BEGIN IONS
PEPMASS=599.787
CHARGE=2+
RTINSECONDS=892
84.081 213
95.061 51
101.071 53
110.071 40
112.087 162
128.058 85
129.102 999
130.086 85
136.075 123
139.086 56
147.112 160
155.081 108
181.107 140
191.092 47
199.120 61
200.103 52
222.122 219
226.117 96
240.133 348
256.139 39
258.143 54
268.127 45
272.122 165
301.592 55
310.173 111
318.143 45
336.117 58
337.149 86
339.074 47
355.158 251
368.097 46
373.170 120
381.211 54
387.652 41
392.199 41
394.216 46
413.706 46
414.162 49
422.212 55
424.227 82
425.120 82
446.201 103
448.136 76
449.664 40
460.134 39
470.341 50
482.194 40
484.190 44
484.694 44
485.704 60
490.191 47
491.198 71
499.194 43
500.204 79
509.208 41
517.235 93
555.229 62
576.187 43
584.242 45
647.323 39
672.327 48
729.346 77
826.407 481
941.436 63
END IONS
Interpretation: EKDPGYQAYK, near certain
PTMs: none; Formula: C54H79N13O18; Calculated monoisotopic mass: 1197.5666 Da; Backbone bonds with an ion: 7 of 9; Protein: Uncharacterized protein (NITMOv2_1173, A0A0K2G9R6); Protein positions: 128-137; Taxon: Nitrospira moscoviensis; Order taken from the database: E1-K2, Y6-Q7
Matched peaks:
147.11  y1
310.17  y2
381.21  y3
672.33  y5
729.35  y6
826.41  y7
413.71  y7++
941.44  y8
258.14  b2
373.17  b3
129.10  y1-H2O
130.09  y1-NH3
240.13  b2-H2O
355.16  b3-H2O
337.15  b6-NH3++
318.14  internal-PGY
446.20  internal-PGYQ
517.24  internal-PGYQA
84.08  imm(K-NH3)
101.07  imm(Q)
136.08  imm(Y)

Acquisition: Taxon: Nitrospira moscoviensis. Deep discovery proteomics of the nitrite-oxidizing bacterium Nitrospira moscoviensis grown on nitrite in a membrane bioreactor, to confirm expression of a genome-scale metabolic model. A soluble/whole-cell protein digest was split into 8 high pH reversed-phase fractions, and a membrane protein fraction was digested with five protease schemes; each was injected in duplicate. The sample: run type: fraction series; strain: M-1; genome: NZ_CP011801.1; material: cells; medium: NOB mineral salts medium with nitrite; setting: membrane bioreactor, steady state; extract: soluble protein fraction, high pH reversed-phase fractionated; fraction: high pH fraction 2. Proteins were subjected to digestion with trypsin. Data were collected on Q Exactive.